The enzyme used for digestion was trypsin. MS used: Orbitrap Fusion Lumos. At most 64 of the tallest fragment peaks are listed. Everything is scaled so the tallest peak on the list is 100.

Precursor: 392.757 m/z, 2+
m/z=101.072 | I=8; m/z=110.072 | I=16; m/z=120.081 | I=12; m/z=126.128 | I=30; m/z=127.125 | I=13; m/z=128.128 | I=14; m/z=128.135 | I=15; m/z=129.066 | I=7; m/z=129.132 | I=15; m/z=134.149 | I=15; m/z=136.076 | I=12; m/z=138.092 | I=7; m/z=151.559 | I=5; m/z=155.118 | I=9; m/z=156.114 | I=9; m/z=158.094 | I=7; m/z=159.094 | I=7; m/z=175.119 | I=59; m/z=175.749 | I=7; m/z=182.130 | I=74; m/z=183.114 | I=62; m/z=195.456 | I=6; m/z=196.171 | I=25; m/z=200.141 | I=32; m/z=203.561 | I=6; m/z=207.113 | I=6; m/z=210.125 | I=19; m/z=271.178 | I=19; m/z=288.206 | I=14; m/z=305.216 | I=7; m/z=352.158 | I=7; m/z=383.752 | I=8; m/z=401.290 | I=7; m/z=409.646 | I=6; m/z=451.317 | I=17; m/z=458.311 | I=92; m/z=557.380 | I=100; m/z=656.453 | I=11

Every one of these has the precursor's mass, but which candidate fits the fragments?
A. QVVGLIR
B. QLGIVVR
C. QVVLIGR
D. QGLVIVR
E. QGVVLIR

Answer: A

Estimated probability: 0.99
Matched peaks: 101.072 = a1 | 158.094 = y1-NH3 | 175.119 = y1 | 200.141 = a2 | 210.125 = b2-H2O | 271.178 = y2-NH3 | 288.206 = y2 | 383.752 = parent-H2O^2 | 401.290 = y3 | 458.311 = y4 | 557.380 = y5 | 656.453 = y6